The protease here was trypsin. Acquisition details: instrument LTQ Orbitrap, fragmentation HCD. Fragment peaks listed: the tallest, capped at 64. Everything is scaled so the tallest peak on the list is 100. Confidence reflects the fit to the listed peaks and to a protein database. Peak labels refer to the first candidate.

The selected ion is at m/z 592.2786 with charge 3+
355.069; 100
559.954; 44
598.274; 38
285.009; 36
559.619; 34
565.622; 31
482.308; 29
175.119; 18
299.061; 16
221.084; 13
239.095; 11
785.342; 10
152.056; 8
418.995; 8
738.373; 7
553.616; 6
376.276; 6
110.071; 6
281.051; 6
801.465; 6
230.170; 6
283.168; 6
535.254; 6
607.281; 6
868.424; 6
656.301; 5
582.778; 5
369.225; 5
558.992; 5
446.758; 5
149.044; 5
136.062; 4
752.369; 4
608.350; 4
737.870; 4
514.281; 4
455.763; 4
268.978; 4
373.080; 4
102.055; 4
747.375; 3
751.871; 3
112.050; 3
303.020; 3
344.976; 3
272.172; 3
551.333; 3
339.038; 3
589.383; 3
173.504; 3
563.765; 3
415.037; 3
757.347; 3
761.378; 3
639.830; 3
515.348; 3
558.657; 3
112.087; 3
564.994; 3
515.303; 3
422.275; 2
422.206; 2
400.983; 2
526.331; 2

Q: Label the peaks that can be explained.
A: y1 +R = 175.119, y4 +PPL = 482.308, b5 = 656.301, b6 +E = 785.342, b8++ +QR = 535.254, b9++ +G = 563.765, y5-H3PO4 = 551.333, y6-H3PO4 = 608.350, y8-H3PO4++ = 446.758, y11-H3PO4++ = 639.830, b10-H3PO4++ = 598.274, b13-H3PO4++ = 751.871, a6 = 757.347, precursor-H3PO4+++ = 559.619, imm E = 102.055, imm R-NH3 = 112.087, precursor-H3PO4+++ isotope = 559.954, b13-H3PO4++ isotope = 752.369

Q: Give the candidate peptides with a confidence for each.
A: (+42.01)-AERQEEQRGS(+79.97)PPLR
Assignment confidence: 99%

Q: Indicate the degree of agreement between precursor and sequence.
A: -1.1 ppm, based on a calculated m/z of 592.2793.

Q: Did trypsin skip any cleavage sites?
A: 2, on the C-terminal side of R3 and R8.